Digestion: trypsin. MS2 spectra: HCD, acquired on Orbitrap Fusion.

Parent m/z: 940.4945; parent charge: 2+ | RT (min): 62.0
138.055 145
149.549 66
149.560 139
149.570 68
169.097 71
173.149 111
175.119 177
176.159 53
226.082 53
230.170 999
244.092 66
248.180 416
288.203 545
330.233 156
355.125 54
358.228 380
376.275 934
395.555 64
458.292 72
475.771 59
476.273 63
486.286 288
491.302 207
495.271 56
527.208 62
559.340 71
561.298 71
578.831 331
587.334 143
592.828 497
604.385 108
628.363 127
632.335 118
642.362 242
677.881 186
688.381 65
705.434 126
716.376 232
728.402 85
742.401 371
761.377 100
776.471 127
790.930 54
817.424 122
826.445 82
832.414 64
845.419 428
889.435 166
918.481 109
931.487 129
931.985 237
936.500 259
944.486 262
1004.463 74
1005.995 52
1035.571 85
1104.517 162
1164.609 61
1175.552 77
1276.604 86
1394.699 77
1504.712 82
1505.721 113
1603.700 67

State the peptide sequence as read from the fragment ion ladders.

Precursor: m/z 940.4945; charge: 2+; neutral mass: 1878.974 Da.

y series read C-terminus first; origin at water plus a proton (19.018):
y1 376.275: +357.257 = K(+229.16)
y2 491.302: +115.027 = D
y3 604.385: +113.083 = L/I
y4 705.434: +101.049 = T
y5 776.471: +71.037 = A
y6 936.500: +160.029 = C(+57.02)
y7 1035.571: +99.071 = V
y8 1164.609: +129.038 = E
y10 1394.699: +230.090 = tentatively E + T, or M + V, order unknown
From: last y ion; to: whole peptide (MH+); difference: 485.28 = a mass that would fit Q + Q, after taking off the terminal +229.16

Here is the b series, read from the N-terminus and starting from a proton (1.007):
b1 358.228: +357.221 = Q with the terminal +229.16
b2 486.286: +128.058 = Q
b3 587.334: +101.048 = T
b4 716.376: +129.042 = E
b5 845.419: +129.043 = E
b6 944.486: +99.067 = V
b7 1104.517: +160.031 = C(+57.02)
b8 1175.552: +71.035 = A
b9 1276.604: +101.052 = T
b11 1504.712: +228.108 = tentatively D + L/I, or E + V, or M + P, order unknown
Last b -> MH+ - H2O (whole peptide): 357.26 = K(+229.16)

The spectrum matches (tmt)-QQTEEVC(cam)ATIDK(tmt), whose calculated mass is 1878.976 Da. The steps do not tell L from I, so the letters chosen there are not shown by the ladders.

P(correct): 99%
Annotation:
intact tag: 230.170
a1: 330.233
b1: 358.228
y1: 376.275
a2: 458.292
b2: 486.286
y2: 491.302
a3: 559.340
b3: 587.334
y3: 604.385
a4: 688.381
y4: 705.434
b4: 716.376
y5: 776.471
a5: 817.424
b5: 845.419
y6-H2O: 918.481
p-H2O(2+): 931.487
p-NH3(2+): 931.985
y6: 936.500
b6: 944.486
y7: 1035.571
b7: 1104.517
y8: 1164.609
b8: 1175.552
b9: 1276.604
y10: 1394.699
b11: 1504.712
y11-NH3: 1505.721